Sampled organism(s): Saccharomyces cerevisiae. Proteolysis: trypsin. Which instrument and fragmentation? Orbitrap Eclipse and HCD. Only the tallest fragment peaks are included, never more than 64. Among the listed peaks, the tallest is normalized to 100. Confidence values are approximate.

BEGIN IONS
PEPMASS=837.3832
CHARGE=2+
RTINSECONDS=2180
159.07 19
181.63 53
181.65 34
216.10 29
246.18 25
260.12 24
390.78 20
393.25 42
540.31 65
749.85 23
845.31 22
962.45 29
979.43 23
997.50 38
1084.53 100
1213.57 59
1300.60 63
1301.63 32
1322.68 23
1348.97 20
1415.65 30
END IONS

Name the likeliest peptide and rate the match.
SATNSESDNEVFFVK (secure)

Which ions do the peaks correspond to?
159.07: b2
216.10: TN internal
246.18: y2
260.12: b3
393.25: y3
540.31: y4
749.85: y13-17^2
997.50: y8
1084.53: y9
1213.57: y10
1300.60: y11